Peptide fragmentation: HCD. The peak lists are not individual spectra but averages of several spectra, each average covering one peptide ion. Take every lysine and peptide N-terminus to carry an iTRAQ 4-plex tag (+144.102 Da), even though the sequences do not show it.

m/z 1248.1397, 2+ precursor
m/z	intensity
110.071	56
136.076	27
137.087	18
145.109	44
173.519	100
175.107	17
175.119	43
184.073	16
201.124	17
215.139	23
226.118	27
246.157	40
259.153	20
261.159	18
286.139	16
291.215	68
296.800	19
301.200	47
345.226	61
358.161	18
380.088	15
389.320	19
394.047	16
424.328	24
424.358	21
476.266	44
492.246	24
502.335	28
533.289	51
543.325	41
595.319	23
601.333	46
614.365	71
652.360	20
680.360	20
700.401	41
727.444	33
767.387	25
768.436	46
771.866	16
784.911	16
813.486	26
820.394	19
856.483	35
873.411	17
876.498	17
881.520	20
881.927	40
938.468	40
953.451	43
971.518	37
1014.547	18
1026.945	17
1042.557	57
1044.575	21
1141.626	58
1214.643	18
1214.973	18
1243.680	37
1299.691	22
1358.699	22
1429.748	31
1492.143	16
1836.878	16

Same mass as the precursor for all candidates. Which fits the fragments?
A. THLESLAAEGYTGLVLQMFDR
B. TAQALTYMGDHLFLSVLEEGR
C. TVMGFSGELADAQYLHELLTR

Pick C, TVMGFSGELADAQYLHELLTR.

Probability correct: 0.99
Fragment annotation: {"y1+ +R": 175.119, "y4+ +LLT": 502.335, "y6+ +HE": 768.436, "y7+ +L": 881.520, "y8+ +Y": 1044.575, "y10+ +AQ": 1243.680, "y11+ +D": 1358.699, "y12+ +A": 1429.748, "b1+ +T": 246.157, "b2+ +V": 345.226, "b3+ +M": 476.266, "b4+ +G": 533.289, "b5+ +F": 680.360, "b6+ +S": 767.387, "b8+ +GE": 953.451, "a5+": 652.360, "immonium H": 110.071, "immonium Y": 136.076, "whole tag": 145.109}